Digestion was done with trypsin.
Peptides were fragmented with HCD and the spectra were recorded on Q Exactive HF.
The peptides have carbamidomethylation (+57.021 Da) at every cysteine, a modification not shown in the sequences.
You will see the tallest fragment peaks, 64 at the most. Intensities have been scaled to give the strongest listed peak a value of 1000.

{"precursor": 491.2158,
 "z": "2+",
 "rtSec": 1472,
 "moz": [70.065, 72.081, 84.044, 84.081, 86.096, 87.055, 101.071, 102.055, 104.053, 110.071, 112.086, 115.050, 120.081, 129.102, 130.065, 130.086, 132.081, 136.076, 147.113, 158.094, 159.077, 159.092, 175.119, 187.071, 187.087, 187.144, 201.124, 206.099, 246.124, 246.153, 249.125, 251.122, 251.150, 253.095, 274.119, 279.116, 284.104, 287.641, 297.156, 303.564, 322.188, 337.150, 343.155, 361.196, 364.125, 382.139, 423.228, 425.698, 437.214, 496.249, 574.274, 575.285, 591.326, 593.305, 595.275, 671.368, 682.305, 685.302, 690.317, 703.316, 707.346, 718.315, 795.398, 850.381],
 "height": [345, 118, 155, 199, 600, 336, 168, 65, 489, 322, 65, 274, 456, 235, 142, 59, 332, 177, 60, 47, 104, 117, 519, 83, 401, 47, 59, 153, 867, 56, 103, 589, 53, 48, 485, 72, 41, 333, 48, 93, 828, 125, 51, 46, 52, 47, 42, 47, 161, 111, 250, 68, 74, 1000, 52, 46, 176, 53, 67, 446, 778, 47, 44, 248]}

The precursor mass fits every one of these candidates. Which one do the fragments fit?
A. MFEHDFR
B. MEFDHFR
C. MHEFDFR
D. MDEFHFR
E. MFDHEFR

The peptide is MFEHDFR (A). Matching the b and y ions to the spectrum gives 9 for A, 6 for B, 5 for C, 4 for D and 6 for E.

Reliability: 99%
Assigned peaks:
322.188 → y2
251.122 → a2
175.119 → y1
104.053 → M immonium
120.081 → F immonium
703.316 → y5
287.641 → y4^2+
110.071 → H immonium
574.274 → y4
850.381 → y6
437.214 → y3
84.044 → E-H2O immonium
279.116 → b2
102.055 → E immonium
112.086 → R-NH3 immonium
685.302 → y5-H2O
343.155 → y5-H2O^2+
425.698 → y6^2+
158.094 → y1-NH3